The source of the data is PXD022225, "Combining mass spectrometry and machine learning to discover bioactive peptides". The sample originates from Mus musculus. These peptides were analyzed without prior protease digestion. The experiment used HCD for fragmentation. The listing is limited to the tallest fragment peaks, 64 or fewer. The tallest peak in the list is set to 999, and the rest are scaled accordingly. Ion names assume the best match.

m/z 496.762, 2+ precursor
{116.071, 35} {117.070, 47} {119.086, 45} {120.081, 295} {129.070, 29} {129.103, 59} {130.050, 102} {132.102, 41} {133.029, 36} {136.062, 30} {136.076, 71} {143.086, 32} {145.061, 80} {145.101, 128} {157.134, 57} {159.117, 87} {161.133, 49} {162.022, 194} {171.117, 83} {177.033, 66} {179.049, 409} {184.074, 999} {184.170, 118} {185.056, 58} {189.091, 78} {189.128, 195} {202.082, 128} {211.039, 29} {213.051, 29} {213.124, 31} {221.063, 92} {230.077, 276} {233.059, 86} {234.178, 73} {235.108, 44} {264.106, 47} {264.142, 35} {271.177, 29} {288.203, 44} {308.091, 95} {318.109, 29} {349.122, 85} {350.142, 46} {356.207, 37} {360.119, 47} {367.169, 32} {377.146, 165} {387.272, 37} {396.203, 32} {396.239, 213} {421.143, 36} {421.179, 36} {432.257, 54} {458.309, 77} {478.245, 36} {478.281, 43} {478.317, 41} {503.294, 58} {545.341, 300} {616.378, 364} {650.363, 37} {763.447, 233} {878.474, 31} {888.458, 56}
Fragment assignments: 132.102: y1+ +I; 288.203: y2+ +R; 387.272: y3+ +V; 458.309: y4+ +A; 545.341: y5+ +S; 616.378: y6+ +A; 763.447: y7+ +F; 878.474: y8+ +D; 230.077: b2+ +ND; 377.146: b3+ +F; 271.177: y2-NH3+; 213.051: b2-NH3+; 360.119: b3-NH3+; 202.082: a2+; 120.081: Imm-F
Proposed sequence: NDFASAVRI 0.99
Chemical formula: C43H69N13O14 | Calculated mass: 991.5087 Da | Share of listed intensity explained: 32% | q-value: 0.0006 | From protein: Cytochrome c oxidase subunit 5A, mitochondrial (Cox5a, P12787) | Residues: 96-104 | Order taken from the database: none